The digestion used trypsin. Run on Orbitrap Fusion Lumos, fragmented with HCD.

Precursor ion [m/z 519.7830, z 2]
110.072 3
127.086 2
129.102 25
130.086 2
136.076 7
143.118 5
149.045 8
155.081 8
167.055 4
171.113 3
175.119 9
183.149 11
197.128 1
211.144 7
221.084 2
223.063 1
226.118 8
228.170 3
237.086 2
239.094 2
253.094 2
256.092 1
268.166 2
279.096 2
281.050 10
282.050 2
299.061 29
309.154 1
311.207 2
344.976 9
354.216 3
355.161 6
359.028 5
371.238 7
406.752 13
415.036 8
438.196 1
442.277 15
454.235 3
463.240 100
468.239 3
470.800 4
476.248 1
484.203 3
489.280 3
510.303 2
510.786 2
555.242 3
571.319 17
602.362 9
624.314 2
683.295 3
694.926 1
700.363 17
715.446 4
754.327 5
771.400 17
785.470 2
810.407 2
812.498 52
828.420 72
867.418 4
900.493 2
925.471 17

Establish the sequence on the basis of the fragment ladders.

Converting the precursor at m/z 519.7830 (2+) to neutral mass gives 1037.551 Da.

y ions in order from the C-terminus, measured from water plus a proton (19.018):
y1 175.119: +156.101 = R
y3 371.238: +196.119 = possibly P + V (order not shown)
y4 442.277: +71.039 = A
y5 571.319: +129.042 = E
y6 700.363: +129.044 = E
y7 771.400: +71.037 = A
y8 828.420: +57.020 = G
y9 925.471: +97.051 = P
Between the last y ion and the whole peptide (MH+): 113.09 = L/I

Start at 1.007 (a proton) and follow the b series from the N-terminus:
b2 211.144: +210.137 = possibly L/I + P (order not shown)
b3 268.166: +57.022 = G

From these steps alone: LPGAEEA[196.119 Da]R. Each L may be isoleucine.

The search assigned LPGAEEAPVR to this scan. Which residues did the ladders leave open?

- PV: calculated 196.121, observed 196.119
The peptide's calculated mass is 1037.551 Da.

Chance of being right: 99%
Peak labels: 127.086 = internal PG-CO | 155.081 = internal PG | 175.119 = y1 | 183.149 = a2 | 197.128 = internal PV | 211.144 = b2 | 226.118 = internal PGA | 268.166 = b3 | 354.216 = y3-NH3 | 355.161 = internal PGAE | 371.238 = y3 | 442.277 = y4 | 454.235 = y9-H2O++ | 463.240 = y9++ | 484.203 = internal PGAEE | 555.242 = internal PGAEEA | 571.319 = y5 | 700.363 = y6 | 771.400 = y7 | 810.407 = y8-H2O | 828.420 = y8 | 925.471 = y9